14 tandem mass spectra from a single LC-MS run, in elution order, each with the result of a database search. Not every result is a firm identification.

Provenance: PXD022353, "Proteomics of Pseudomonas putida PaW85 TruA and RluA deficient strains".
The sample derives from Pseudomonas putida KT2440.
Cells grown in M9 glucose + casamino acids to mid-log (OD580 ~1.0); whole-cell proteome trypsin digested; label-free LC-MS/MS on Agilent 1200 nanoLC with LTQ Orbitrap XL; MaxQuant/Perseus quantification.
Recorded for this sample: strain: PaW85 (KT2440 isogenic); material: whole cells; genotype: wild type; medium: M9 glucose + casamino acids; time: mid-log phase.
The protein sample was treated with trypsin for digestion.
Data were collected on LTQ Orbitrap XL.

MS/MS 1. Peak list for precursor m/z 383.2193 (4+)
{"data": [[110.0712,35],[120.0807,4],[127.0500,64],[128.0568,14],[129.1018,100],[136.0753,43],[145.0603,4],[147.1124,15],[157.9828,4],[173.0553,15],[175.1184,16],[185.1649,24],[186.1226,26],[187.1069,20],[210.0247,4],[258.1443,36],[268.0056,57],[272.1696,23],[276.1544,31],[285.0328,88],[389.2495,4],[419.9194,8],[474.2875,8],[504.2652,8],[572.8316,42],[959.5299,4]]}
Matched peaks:
- y1 +K, 147.1124
- y2 +E, 276.1544
- y4 +LD, 504.2652
- y8, 959.5299
- y10++ +GK, 572.8316
- y11+++ +I, 419.9194
- b2 +GD, 173.0553
- y1-H2O, 129.1018
- y2-H2O, 258.1443
- a2, 145.0603
Top hit: GDVIGKVEVKLDEK via the M+1 peak
Chance of being right: 99%
Modified residues: none
Chemical formula: C67H117N17O23
Bond coverage: 7 of 13
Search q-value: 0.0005
Organism: Pseudomonas putida
Precursor neutral mass: 1528.848 Da (M+1 peak)

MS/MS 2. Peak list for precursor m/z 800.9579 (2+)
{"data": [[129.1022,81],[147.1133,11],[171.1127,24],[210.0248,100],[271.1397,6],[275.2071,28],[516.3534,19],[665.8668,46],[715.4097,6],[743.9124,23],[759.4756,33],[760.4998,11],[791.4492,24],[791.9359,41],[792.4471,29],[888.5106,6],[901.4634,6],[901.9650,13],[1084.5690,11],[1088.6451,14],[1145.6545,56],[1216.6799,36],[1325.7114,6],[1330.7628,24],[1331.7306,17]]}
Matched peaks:
- y1 +K, 147.1133
- y2 +K, 275.2071
- y4 +LQ, 516.3534
- y6 +KD, 759.4756
- y7 +E, 888.5106
- y9 +SL, 1088.6451
- y10 +G, 1145.6545
- y11 +A, 1216.6799
- y12++ +N, 665.8668
- y13++ +V, 715.4097
- y14++ +G, 743.9124
- b2 +IG, 171.1127
- b11, 1084.5690
- b13 +LQ, 1325.7114
- y1-H2O, 129.1022
- precursor-H2O++, 791.4492
- precursor-NH3++, 791.9359
- int(GVN), 271.1397
Top hit: IGVNAGSLEKDLQKK via the M+1 peak
Chance of being right: 99%
Modified residues: none
Chemical formula: C69H122N20O23
Bond coverage: 11 of 14
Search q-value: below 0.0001
Organism: Pseudomonas putida
Precursor neutral mass: 1599.901 Da (M+1 peak)

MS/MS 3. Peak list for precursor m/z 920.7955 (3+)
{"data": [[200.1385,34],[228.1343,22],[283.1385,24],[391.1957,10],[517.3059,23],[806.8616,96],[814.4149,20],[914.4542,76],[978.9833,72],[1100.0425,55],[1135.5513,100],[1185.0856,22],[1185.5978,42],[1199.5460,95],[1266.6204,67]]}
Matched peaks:
- y4, 517.3059
- y14++, 814.4149
- y18++, 978.9833
- y20++ +NQ, 1100.0425
- y21++ +A, 1135.5513
- y22++ +V, 1185.0856
- y23++ +Y, 1266.6204
- b2 +QV, 228.1343
- b3 +Y, 391.1957
- a2, 200.1385
- precursor-H2O+++, 914.4542
Top hit: QVYVANQGSGQNPDDRVSIVDIQTR via the M+1 peak
Chance of being right: 45%
Alternative assignments: QVYVANQGSGQNPDDRVSIVDLQTR via the M+1 peak, 45%
Mass alone cannot separate the I and L versions.
Precursor neutral mass: 2759.365 Da (M+1 peak)

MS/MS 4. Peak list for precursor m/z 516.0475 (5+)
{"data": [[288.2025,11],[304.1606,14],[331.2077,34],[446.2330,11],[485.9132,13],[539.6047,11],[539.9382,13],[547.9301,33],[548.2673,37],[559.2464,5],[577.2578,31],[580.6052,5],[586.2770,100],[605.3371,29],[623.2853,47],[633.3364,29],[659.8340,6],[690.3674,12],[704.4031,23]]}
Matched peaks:
- y3 +GVR, 331.2077
- y4 +D, 446.2330
- y11++, 659.8340
- y12+++ +H, 485.9132
- y14+++ +GE, 547.9301
- b5, 577.2578
- b5-H2O, 559.2464
- y14+++ iso1, 548.2673
Top hit: DGEKFIENGEHFRVEGFHDGVR via the M+2 peak
Chance of being right: 50%
Alternative assignments: DGEKFIEN(+0.98)GEHFRVEGFHDGVR via the M+1 peak, 35%
The 1 Da shift has two readings: isotope or deamidation.
Organism: Pseudomonas putida
Precursor neutral mass: 2575.201 Da (M+2 peak)

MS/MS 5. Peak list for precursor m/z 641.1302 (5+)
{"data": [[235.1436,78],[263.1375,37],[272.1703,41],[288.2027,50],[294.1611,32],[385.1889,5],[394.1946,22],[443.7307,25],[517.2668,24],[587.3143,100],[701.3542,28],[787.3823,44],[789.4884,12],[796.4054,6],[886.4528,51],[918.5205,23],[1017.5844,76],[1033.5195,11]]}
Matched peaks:
- y2 +LR, 288.2027
- y5 +PSD, 587.3143
- y5++, 294.1611
- y6 +N, 701.3542
- b7, 787.3823
- b7++, 394.1946
- b7+++, 263.1375
- b8 +V, 886.4528
- b8++, 443.7307
- b9 +F, 1033.5195
- b9++, 517.2668
- b21+++, 796.4054
- b7-H2O++, 385.1889
Top hit: RHTSFSAVFVSPEIDDKVEIEINPSDLR via the M+1 peak
Chance of being right: 90%
Modified residues: none
Chemical formula: C141H222N38O47
Bond coverage: 7 of 27
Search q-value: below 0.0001
Organism: Pseudomonas putida
Precursor neutral mass: 3200.615 Da (M+1 peak)

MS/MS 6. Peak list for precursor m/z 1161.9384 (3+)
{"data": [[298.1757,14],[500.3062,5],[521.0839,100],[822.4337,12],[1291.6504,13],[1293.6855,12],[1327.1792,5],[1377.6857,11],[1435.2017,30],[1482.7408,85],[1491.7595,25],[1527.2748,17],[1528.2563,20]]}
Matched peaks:
- y23++, 1291.6504
- y24++ +A, 1327.1792
- y25++ +T, 1377.6857
- y27++ +LD, 1491.7595
- y28++ +A, 1527.2748
- b5, 500.3062
- b27++, 1435.2017
- y13-H2O, 1482.7408
- b3-H2O, 298.1757
Top hit: TTLLALDTATEAC(+57.02)SVALLHDGKVTSHYEVIPR via the M+2 peak
Chance of being right: 60%
Alternative assignments: something unlisted, 40%
Precursor neutral mass: 3482.793 Da (M+2 peak)

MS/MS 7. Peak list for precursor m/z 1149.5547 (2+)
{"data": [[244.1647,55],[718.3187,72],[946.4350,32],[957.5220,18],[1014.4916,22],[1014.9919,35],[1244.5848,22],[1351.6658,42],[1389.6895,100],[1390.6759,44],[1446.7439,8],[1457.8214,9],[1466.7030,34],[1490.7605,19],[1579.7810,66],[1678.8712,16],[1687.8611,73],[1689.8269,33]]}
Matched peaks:
- y12, 1351.6658
- y13 +D, 1466.7030
- y14 +L, 1579.7810
- y15 +V, 1678.8712
- b6, 718.3187
- b8 +LD, 946.4350
Top hit: SDC(+57.02)QKVLDGDLDQYLEASLK via the M+1 peak
Chance of being right: 60%
Alternative assignments: something unlisted, 40%
Precursor neutral mass: 2297.095 Da (M+1 peak)

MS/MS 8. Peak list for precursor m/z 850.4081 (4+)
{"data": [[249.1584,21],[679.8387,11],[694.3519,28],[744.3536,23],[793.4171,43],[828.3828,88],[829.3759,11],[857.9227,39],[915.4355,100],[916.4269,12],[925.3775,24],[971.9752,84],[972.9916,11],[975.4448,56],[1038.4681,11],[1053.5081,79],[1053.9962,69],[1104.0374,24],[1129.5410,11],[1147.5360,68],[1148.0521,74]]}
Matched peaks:
- y12++, 679.8387
- y13++ +E, 744.3536
- y15++ +NL, 857.9227
- y16++ +D, 915.4355
- y17++ +I, 971.9752
- y18++ +Y, 1053.5081
- y19++ +T, 1104.0374
- y20++ +S, 1147.5360
- b8, 828.3828
- b9 +F, 975.4448
- y7-NH3, 829.3759
Top hit: ERAELGDGFQSTYIDNLEVQLDGVDDRADR via the M+2 peak
Chance of being right: 90%
Modified residues: none
Chemical formula: C142H222N42O55
Bond coverage: 10 of 29
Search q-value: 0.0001
Organism: Pseudomonas putida
Precursor neutral mass: 3397.603 Da (M+2 peak)

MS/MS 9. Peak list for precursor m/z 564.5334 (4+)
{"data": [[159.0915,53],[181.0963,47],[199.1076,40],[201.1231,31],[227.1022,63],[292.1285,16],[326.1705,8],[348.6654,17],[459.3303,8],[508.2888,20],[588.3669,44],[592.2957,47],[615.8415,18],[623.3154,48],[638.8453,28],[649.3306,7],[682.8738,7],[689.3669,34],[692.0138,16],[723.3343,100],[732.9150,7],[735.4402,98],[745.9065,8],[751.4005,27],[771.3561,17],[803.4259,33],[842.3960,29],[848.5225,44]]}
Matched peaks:
- y4, 508.2888
- y5 +D, 623.3154
- y6 +K, 751.4005
- y10++, 638.8453
- y11++ +T, 689.3669
- y12++ +I, 745.9065
- y13++ +D, 803.4259
- b2 +YQ, 292.1285
Top hit: YQEDLDITHQLFKDFVSR via the M+1 peak
Chance of being right: 90%
Modified residues: none
Chemical formula: C102H152N26O32
Bond coverage: 8 of 17
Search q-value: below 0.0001
Organism: Pseudomonas putida
Precursor neutral mass: 2254.104 Da (M+1 peak)

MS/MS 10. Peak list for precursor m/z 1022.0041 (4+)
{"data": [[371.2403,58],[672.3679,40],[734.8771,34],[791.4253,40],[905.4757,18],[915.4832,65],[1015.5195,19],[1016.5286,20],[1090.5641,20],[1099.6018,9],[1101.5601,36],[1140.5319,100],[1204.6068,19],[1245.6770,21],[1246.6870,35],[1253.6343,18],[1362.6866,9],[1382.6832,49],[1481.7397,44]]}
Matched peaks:
- y3 +PVR, 371.2403
- y6 +SVD, 672.3679
- y9 +GSV, 915.4832
- y10 +W, 1101.5601
- y12 +FN, 1362.6866
- b9, 1140.5319
Top hit: ELRYEGQYTPPSEQGSLVYPGNVGVFNWGSVSVDPVR via the M+2 peak
Chance of being right: 55%
Alternative assignments: something unlisted, 45%
Precursor neutral mass: 4083.987 Da (M+2 peak)

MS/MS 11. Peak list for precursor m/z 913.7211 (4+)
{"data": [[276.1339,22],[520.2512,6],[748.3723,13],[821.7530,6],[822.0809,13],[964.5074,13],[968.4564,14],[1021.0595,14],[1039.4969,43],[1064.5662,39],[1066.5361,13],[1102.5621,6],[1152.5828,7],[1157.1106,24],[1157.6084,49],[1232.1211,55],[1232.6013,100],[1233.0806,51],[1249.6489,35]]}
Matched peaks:
- y18++, 964.5074
- y19++ +L, 1021.0595
- y20++ +S, 1064.5662
- y22++ +GQ, 1157.1106
- y24++ +GQ, 1249.6489
- b6, 748.3723
- b8 +GY, 968.4564
- b9 +A, 1039.4969
- b9++, 520.2512
- b10 +L, 1152.5828
- y22++ iso1, 1157.6084
Top hit: SRNYQVGYALGQGQSLEEAVNRLGEVAEGVNTLK via the M+2 peak
Chance of being right: 30%
Alternative assignments: SRNYQVGYALGQGQSLEEAVNRLGEVAEGVNTIK via the M+2 peak, 30%; something unlisted, 40%
Mass alone cannot separate the I and L versions.
Precursor neutral mass: 3650.855 Da (M+2 peak)

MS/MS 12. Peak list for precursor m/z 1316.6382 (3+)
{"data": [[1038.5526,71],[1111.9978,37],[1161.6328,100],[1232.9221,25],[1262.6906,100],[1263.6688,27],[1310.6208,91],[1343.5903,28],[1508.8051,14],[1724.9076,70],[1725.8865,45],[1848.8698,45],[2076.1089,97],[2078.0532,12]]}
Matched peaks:
- y9, 1161.6328
- y10 +T, 1262.6906
- y12 +FV, 1508.8051
- y14 +SE, 1724.9076
- b22++, 1343.5903
- precursor-H2O+++, 1310.6208
Top hit: DHFQSLQQHWDANEMDKISEFVTPQMLEFLKR
Chance of being right: 35%
Alternative assignments: NHFQSLQQHWDANEMDKISEFVTPQMLEFLKR via the M+1 peak, 15%; something unlisted, 50%
More than one sequence is compatible with the scan.
Precursor neutral mass: 3946.893 Da

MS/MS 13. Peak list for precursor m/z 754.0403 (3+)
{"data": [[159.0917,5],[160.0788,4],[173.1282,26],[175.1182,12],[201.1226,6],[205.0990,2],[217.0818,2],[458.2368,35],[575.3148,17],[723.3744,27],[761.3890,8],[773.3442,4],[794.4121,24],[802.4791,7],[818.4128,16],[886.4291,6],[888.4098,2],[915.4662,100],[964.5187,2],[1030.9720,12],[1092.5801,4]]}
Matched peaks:
- y1 +R, 175.1182
- y5, 575.3148
- y6 +W, 761.3890
- y7 +G, 818.4128
- y8 +P, 915.4662
- y8++, 458.2368
- b7, 773.3442
- b8 +L, 886.4291
- int(LS-CO), 173.1282
- int(LS), 201.1226
- int(SE), 217.0818
- immonium W, 159.0917
Top hit: AVNEMDLLSEELPGWGLTER via the M+1 peak
Chance of being right: 90%
Modified residues: none
Chemical formula: C98H155N25O34S
Bond coverage: 7 of 19
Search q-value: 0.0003
Organism: Pseudomonas putida
Precursor neutral mass: 2259.099 Da (M+1 peak)

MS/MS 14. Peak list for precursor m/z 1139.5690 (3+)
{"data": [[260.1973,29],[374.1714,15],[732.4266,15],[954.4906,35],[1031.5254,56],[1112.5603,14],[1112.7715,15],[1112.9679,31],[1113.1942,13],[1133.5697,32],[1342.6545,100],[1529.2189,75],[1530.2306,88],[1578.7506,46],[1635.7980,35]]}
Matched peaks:
- y2 +LK, 260.1973
- y6, 732.4266
- b9, 954.4906
- b23++, 1342.6545
- b26++ +PFE, 1529.2189
- b27++ +V, 1578.7506
- precursor-NH3+++, 1133.5697
- int(PFE), 374.1714
Top hit: GGLREQVVDAMTTNETLWFRDTYPFEVLK via the M+1 peak
Chance of being right: 60%
Alternative assignments: something unlisted, 40%
Precursor neutral mass: 3415.685 Da (M+1 peak)